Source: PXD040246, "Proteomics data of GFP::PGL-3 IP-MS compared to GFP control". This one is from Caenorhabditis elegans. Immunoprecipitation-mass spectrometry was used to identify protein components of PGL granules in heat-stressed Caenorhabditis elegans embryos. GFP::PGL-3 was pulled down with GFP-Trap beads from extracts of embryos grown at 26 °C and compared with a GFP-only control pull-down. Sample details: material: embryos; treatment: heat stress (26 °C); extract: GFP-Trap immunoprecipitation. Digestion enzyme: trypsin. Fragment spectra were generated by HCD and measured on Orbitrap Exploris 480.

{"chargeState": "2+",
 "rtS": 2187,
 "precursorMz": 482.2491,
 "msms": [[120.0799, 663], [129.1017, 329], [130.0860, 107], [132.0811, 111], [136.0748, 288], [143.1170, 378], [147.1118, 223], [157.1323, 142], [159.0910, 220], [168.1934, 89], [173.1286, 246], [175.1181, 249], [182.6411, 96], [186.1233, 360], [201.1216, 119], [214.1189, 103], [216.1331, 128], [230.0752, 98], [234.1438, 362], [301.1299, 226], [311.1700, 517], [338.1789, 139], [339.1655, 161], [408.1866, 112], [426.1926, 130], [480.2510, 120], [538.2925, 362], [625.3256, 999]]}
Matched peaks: 175.1181: y1; 338.1789: y2; 538.2925: y4; 625.3256: y5; 339.1655: b4; 426.1926: b5; 408.1866: b5-H2O; 311.1700: a4; 136.0748: Imm-Y
First choice: [Gln->pyro-Glu]-QGGISSIYR - 95%
Chemical formula: C42H66N12O14; Theoretical neutral mass: 962.4821 Da; Error: +1.6 ppm; Matched intensity: 42%; Backbone bonds with an ion: 4 of 8; Protein's organism: Caenorhabditis elegans; Observed mass: 962.484 Da; Residues the ladder does not order: Q1-I4, S6-I7